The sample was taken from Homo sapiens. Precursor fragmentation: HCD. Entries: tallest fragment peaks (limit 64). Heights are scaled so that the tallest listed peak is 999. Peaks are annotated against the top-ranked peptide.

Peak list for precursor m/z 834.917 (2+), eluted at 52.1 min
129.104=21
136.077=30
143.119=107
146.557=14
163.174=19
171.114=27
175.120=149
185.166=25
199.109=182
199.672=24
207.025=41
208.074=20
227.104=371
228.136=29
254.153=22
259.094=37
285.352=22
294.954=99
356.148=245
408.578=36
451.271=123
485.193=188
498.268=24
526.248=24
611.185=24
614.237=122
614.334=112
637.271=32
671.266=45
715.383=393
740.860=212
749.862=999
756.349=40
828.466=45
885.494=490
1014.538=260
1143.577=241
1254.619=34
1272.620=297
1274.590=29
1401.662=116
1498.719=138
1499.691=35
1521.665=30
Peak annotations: {"136.077": "Imm-Y", "143.119": "a2", "171.114": "b2", "175.120": "y1", "199.109": "internal-PE-CO", "227.104": "internal-PE", "259.094": "internal-EE", "356.148": "internal-PEE", "451.271": "y3", "485.193": "internal-PEEE", "614.237": "internal-PEEEE", "614.334": "y4", "715.383": "y5", "740.860": "y12-H2O++", "749.862": "y12++", "828.466": "y6", "885.494": "y7", "1014.538": "y8", "1143.577": "y9", "1254.619": "y10-H2O", "1272.620": "y10", "1401.662": "y11", "1498.719": "y12"}
Putative peptide: GLPEEEEGITYYIR (prob. 0.99)
Monoisotopic mass: 1667.8043 Da | Species: Homo sapiens | Observed mass: 1667.819 Da | Order taken from the database: G1-L2, Y12-I13